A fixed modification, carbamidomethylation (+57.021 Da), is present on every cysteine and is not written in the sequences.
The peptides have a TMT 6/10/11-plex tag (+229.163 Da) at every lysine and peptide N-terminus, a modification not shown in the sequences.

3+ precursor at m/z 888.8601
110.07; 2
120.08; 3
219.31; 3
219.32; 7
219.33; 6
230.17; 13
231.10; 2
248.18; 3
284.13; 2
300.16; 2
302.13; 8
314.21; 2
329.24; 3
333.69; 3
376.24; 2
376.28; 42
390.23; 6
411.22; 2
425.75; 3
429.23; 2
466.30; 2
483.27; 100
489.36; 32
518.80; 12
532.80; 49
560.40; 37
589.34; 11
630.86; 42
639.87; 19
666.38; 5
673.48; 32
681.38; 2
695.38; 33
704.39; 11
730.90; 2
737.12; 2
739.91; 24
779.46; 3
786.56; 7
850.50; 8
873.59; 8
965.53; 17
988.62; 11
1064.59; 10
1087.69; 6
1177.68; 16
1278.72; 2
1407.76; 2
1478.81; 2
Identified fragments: y1 +K 376.28; y2 +I 489.36; y3 +A 560.40; y4 +L 673.48; y5 +I 786.56; y6 +S 873.59; y7 +D 988.62; y8 +V 1087.69; b1 +V 329.24; b2 +H 466.30; b4 +AE 666.38; b4(2+) 333.69; b5 +L 779.46; b5(2+) 390.23; b6 +A 850.50; b6(2+) 425.75; b7 +D 965.53; b7(2+) 483.27; b8 +V 1064.59; b8(2+) 532.80; b9 +L 1177.68; b9(2+) 589.34; b10 +T 1278.72; b10(2+) 639.87; b11 +E 1407.76; b11(2+) 704.39; b12 +A 1478.81; b12(2+) 739.91; b10-H2O(2+) 630.86; b11-H2O(2+) 695.38; b12-H2O(2+) 730.90; TE internal 231.10; TEA-H2O internal 284.13; LAD internal 300.16; TEA internal 302.13; VLT internal 314.21; DVLT internal 429.23; immonium H 110.07; intact tag 230.17
Possible identities: {"VHAELADVLTEAVVDSILAIK": "99%"}
Monoisotopic mass: 2663.5515 Da | Explained intensity: 93% | Protein match: T-complex protein 1 subunit zeta (CCT6A, P40227) | Location: 160-180 | Measured neutral mass: 2663.558 Da | Order not shown by the fragments: A3-E4

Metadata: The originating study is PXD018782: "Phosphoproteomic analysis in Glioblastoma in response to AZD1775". Material from Homo sapiens was analysed. Proteins were digested with trypsin. For these spectra the fragmentation method was HCD.